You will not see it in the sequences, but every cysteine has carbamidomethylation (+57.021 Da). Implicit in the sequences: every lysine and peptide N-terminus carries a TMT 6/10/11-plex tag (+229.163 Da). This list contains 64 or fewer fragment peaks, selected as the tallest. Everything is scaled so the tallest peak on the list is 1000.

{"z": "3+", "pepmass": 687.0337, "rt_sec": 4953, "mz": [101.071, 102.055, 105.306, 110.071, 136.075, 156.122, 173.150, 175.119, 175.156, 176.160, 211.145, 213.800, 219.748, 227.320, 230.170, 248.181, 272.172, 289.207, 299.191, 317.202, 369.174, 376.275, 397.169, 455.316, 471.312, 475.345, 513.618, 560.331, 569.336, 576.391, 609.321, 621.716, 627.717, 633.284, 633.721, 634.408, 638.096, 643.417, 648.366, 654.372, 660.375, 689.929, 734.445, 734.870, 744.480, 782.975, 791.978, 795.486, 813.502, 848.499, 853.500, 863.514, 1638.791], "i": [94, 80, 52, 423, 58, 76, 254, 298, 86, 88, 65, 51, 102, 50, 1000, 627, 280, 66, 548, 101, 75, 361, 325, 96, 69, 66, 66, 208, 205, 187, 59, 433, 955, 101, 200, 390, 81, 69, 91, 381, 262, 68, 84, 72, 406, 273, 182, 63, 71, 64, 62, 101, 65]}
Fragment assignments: y(1) 376.275 | y(2) 475.345 | y(3) 576.391 | y(5) 744.480 | b(1) 397.169 | y(6)-H3PO4 813.502 | y(8)-H3PO4^2+ 634.408 | y(10)-H3PO4^2+ 734.445 | y(11)-H3PO4^2+ 782.975 | b(7)-H3PO4^2+ 609.321 | a(1) 369.174 | precursor-H3PO4^3+ 654.372 | imm E 102.055 | cleaved tag 230.170
Top hit: S[+79.9663]PAEPKS[+79.9663]PATVK - near certain
Formula: C77[13C]12H152N17[15N]3O30P2
Monoisotopic mass: 2058.0772 Da
Explained intensity: 35%
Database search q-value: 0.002
From protein: Neurofilament heavy polypeptide (Nefh, P19246)
Stretches of unproven order: P2-S7, P8-A9

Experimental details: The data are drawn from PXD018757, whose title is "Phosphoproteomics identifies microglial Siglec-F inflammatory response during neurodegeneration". Organism: Mus musculus. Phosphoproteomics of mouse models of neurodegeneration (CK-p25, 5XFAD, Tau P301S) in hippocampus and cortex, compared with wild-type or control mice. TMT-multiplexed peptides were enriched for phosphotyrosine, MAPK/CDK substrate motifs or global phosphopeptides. Protease used: trypsin. Note that fragmentation was by HCD.